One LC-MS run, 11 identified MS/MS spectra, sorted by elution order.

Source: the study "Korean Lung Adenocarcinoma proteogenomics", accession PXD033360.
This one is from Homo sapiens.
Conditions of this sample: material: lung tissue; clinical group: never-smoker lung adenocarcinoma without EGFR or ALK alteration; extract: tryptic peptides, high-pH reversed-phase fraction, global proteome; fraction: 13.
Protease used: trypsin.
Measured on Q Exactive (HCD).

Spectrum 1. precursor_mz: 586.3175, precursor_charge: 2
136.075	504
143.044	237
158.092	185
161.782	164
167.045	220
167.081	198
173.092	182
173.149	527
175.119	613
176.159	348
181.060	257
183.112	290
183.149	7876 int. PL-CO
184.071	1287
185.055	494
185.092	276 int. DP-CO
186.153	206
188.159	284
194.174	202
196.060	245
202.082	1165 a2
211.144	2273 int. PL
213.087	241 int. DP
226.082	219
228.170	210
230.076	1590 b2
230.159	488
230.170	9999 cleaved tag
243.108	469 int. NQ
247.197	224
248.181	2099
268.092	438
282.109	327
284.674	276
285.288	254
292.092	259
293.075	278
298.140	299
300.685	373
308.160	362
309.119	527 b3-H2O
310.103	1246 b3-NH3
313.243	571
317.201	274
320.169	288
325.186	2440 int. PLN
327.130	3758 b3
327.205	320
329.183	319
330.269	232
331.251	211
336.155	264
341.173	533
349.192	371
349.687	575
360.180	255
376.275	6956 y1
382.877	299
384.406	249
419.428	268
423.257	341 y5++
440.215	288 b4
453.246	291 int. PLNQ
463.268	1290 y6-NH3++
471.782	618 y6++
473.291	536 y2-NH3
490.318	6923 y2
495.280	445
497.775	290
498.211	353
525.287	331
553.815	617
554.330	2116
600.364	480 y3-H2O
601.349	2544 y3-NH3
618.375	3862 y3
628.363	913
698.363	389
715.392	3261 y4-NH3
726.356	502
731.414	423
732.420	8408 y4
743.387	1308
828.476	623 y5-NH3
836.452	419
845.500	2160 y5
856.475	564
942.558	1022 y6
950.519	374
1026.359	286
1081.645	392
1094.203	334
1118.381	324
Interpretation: NDPLNQNK(tmt) (0.99)

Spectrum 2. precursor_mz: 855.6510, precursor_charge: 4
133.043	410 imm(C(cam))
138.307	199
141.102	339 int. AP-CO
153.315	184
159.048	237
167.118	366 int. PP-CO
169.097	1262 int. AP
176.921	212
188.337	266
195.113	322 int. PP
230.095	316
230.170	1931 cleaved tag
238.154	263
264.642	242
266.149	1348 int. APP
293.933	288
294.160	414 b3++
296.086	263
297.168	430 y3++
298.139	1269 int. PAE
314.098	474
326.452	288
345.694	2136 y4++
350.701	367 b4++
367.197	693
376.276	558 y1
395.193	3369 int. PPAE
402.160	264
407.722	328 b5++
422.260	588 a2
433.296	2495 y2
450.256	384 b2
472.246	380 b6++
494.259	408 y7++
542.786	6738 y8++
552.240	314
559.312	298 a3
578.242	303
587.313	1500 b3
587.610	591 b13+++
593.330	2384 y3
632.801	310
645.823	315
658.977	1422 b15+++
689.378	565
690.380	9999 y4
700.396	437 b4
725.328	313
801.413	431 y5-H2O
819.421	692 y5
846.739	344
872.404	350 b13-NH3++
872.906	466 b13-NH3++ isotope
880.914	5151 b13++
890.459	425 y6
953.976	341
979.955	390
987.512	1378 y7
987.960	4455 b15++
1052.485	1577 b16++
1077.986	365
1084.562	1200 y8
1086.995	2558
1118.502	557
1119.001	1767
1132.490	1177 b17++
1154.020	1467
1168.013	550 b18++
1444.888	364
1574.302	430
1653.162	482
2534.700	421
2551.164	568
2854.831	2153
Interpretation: (tmt)-GYHLNEEGTRC(cam)VDVDEC(cam)APPAEPC(cam)GK(tmt) picked at isotope +1 (0.99)

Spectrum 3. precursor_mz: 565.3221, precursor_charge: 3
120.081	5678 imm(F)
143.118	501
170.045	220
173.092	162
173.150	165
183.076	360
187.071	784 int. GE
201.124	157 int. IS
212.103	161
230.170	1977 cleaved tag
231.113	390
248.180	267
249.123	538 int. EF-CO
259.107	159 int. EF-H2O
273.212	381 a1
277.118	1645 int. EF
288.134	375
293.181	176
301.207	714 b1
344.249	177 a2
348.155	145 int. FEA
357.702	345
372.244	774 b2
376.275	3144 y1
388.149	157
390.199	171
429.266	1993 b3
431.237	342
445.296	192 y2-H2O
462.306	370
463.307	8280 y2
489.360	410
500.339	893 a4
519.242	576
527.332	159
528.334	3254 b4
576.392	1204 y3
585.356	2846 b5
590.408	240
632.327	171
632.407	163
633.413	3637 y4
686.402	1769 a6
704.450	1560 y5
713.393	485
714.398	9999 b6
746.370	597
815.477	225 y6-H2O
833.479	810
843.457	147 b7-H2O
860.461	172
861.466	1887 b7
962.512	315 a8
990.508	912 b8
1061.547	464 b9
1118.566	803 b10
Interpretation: (tmt)-AAGVGEFEAGISK(tmt) (0.99)

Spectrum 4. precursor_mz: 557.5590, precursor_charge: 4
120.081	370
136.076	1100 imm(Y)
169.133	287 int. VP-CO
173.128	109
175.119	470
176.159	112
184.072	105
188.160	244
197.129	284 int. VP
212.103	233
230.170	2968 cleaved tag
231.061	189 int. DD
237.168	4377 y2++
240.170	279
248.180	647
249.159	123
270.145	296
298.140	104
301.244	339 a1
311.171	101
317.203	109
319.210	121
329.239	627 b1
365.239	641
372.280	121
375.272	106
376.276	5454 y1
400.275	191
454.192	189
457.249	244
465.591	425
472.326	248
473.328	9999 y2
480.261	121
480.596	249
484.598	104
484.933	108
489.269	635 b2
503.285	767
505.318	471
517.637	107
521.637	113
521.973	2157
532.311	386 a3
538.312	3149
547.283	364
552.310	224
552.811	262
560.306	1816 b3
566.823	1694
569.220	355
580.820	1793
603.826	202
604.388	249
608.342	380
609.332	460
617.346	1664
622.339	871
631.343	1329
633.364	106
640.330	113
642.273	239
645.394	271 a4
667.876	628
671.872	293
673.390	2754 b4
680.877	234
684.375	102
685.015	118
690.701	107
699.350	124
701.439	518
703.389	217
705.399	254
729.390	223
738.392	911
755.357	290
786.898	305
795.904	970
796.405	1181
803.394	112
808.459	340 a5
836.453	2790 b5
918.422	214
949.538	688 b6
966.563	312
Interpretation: (tmt)-VC(cam)ALYIM(ox)AGTVDDVPK(tmt) picked at isotope +1 (0.90)

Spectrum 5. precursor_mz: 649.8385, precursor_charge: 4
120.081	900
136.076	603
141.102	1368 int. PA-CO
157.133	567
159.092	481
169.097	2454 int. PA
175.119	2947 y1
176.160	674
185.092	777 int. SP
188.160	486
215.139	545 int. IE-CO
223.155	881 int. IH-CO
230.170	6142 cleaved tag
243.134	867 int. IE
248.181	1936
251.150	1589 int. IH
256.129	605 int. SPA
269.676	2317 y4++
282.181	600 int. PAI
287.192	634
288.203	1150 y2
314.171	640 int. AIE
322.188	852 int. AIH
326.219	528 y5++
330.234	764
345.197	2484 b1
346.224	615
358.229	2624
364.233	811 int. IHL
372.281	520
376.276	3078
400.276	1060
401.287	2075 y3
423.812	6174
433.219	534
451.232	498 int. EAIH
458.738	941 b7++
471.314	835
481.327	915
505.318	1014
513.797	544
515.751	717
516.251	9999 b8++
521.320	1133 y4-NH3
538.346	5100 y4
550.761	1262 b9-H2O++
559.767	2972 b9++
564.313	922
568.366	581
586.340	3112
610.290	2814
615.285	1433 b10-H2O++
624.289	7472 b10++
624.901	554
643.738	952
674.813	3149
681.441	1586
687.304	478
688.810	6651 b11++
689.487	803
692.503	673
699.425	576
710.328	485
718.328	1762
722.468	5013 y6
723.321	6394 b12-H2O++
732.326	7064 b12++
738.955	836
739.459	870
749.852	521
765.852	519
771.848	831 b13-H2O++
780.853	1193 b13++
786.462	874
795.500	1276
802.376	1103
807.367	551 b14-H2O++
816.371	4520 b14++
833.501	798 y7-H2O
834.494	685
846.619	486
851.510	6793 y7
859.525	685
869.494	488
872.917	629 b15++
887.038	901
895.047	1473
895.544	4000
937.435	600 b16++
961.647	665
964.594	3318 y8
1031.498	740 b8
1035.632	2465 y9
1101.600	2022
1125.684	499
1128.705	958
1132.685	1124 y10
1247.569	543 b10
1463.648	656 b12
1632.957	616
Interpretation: (tmt)-DERGSAADSEESPAIEAIHLLR picked at isotope +1 (0.99)

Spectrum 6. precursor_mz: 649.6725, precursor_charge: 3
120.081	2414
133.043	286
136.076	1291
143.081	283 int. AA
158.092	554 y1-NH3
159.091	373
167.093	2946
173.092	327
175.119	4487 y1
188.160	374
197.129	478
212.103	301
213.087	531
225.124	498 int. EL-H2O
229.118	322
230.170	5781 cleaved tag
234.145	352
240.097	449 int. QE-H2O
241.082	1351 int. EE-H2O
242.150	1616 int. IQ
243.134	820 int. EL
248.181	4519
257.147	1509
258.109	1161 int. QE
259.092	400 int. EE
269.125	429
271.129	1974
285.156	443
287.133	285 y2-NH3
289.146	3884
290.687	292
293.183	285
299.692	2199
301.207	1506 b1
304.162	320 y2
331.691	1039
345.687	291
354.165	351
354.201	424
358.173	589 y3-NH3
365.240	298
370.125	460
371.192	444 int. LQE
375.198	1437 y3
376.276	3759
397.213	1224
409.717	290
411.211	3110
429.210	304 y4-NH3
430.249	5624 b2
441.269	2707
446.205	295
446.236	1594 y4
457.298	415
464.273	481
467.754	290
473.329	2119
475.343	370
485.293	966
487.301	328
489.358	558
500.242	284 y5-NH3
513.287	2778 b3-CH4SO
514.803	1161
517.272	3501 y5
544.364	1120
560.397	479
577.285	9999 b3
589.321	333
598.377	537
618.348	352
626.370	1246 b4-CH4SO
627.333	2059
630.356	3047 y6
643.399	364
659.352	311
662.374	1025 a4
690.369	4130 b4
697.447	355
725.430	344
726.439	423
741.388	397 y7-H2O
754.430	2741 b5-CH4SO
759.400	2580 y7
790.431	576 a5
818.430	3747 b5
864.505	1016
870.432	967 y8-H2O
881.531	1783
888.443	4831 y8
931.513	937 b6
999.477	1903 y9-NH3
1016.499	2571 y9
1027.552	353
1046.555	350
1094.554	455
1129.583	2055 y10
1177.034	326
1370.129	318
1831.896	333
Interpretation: (tmt)-AEM(ox)IQLQEELAAAER (0.99)

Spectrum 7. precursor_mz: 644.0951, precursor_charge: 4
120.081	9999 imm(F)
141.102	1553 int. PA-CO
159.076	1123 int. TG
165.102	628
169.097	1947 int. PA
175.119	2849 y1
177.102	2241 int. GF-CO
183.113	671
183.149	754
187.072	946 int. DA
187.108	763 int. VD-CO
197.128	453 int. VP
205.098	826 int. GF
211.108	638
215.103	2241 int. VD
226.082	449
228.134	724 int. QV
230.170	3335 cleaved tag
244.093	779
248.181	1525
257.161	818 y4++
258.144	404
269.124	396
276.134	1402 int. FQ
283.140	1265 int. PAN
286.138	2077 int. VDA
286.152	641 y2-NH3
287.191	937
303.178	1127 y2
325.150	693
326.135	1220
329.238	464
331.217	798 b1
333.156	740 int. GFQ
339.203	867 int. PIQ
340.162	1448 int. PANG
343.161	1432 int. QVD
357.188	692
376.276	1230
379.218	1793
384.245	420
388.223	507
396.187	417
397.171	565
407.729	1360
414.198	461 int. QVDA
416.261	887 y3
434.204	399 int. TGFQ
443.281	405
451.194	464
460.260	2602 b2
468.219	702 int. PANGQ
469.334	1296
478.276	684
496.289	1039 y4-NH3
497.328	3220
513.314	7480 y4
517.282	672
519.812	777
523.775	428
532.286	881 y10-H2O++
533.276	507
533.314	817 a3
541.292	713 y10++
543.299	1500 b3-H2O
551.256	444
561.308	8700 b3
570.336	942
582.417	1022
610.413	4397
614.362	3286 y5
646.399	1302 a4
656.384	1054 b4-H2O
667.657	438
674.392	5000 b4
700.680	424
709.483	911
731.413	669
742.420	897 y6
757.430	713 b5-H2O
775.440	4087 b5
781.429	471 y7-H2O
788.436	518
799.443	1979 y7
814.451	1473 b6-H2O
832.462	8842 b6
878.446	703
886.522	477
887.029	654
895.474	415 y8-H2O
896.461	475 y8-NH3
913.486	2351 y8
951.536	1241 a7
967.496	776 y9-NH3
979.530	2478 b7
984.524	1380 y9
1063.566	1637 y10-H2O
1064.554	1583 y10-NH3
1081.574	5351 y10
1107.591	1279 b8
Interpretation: (tmt)-TETITGFQVDAVPANGQTPIQR picked at isotope +1 (0.99)

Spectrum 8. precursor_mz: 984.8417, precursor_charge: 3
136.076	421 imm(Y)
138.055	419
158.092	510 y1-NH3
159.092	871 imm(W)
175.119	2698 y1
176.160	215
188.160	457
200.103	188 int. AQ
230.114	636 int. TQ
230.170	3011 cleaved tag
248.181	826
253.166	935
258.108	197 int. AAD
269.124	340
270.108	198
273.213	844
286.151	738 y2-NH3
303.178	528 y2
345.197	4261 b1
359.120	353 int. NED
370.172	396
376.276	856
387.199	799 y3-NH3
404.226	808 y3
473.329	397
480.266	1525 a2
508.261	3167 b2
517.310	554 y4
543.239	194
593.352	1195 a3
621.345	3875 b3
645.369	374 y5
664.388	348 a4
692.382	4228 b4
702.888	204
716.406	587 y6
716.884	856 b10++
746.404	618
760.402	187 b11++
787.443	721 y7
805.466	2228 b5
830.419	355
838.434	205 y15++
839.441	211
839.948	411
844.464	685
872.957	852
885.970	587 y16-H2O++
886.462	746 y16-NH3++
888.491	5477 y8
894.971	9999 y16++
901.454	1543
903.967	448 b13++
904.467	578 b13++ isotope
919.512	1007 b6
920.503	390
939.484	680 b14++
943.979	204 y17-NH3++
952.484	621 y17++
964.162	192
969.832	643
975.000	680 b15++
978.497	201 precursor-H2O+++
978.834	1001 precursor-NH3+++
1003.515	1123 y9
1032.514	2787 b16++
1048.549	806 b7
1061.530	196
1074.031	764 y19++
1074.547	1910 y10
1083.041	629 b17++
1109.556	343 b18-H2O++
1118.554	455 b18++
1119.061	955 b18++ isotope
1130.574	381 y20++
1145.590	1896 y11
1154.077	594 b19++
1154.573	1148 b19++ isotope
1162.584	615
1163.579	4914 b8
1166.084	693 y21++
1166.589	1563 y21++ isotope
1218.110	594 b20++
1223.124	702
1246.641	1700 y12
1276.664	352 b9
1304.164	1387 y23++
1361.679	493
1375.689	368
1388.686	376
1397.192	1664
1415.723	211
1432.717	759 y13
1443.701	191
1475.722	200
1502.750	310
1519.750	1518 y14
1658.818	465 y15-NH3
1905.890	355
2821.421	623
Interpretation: (tmt)-DYIALNEDLRSWTAADTAAQITQR picked at isotope +1 (0.99)

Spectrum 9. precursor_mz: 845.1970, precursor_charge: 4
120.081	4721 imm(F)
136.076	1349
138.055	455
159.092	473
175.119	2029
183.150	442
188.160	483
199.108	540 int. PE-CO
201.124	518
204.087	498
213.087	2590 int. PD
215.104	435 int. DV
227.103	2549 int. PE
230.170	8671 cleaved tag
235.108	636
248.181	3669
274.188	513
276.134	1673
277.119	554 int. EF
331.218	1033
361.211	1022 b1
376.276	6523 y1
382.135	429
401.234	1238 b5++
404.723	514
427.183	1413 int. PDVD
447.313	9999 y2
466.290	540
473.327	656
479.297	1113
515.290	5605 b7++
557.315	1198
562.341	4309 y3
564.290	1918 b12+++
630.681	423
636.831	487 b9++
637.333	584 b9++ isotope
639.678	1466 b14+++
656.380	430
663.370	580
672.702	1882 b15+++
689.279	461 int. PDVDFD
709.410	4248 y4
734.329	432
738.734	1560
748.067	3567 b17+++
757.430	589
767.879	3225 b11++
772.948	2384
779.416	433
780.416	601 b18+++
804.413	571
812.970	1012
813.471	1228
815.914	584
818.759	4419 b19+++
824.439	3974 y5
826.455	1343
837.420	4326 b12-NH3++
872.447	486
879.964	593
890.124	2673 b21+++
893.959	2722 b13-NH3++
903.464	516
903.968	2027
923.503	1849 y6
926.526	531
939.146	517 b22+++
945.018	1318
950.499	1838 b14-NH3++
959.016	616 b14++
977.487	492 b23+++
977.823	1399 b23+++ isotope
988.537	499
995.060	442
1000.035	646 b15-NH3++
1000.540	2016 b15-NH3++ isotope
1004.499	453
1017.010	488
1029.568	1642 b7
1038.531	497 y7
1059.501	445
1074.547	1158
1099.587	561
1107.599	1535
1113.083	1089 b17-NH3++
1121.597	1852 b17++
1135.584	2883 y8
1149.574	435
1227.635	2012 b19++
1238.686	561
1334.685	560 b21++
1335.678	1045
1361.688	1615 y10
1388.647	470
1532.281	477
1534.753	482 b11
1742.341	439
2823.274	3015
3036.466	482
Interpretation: (tmt)-MLNGRLDNEFDRLIVPEPDVDFDAK(tmt) picked at isotope +1 (0.99)

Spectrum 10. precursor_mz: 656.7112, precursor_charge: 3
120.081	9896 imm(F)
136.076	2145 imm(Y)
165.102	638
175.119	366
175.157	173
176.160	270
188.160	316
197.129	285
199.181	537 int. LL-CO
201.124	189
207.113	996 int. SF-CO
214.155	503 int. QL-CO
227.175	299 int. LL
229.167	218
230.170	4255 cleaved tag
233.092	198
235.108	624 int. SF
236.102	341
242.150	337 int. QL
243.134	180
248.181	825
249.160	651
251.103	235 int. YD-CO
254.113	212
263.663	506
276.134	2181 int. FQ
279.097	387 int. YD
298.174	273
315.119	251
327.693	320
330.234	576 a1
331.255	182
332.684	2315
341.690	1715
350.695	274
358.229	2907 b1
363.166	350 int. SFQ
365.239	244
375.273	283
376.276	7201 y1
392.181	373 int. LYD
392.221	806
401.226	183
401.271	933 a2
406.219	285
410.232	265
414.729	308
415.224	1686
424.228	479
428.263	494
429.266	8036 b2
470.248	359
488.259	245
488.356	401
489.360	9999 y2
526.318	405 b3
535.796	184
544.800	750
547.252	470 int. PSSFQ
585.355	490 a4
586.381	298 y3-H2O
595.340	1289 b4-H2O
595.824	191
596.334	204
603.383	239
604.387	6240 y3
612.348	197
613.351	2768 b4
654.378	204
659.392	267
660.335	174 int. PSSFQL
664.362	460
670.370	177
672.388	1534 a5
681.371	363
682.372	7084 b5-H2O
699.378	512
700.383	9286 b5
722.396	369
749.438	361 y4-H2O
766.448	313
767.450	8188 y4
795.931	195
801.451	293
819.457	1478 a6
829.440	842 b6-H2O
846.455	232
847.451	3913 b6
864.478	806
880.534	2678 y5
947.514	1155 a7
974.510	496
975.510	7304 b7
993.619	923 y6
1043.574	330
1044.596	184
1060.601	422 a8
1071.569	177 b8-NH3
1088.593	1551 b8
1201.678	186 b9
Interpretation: (tmt)-QAPSSFQLLYDLK(tmt) (0.99)

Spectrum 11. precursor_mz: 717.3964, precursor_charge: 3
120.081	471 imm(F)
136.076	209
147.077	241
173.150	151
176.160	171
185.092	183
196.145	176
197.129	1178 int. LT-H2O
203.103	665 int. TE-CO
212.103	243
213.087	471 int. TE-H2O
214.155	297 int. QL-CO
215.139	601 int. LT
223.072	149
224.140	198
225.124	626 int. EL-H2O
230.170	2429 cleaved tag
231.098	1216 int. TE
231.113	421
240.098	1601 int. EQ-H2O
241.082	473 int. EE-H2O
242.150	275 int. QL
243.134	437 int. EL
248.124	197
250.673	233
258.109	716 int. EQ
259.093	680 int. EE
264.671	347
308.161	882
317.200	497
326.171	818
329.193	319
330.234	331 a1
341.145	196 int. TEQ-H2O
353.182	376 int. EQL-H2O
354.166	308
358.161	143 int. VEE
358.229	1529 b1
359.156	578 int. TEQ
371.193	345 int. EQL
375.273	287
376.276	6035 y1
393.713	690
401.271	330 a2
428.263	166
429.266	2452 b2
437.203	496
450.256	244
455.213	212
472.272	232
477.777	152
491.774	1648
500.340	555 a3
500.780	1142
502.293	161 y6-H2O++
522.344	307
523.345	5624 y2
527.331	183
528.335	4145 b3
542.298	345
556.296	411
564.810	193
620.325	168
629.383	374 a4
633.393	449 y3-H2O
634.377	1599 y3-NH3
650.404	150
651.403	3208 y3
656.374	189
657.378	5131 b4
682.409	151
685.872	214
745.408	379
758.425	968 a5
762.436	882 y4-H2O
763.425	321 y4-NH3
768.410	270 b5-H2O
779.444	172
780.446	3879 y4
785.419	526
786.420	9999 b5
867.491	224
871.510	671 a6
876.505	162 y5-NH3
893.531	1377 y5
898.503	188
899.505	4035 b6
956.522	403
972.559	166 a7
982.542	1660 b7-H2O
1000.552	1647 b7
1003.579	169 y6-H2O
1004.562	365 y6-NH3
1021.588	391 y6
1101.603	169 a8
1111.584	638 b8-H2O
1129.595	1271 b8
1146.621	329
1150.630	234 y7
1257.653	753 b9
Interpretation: (tmt)-QAVEELTEQLEQFK(tmt) (0.99)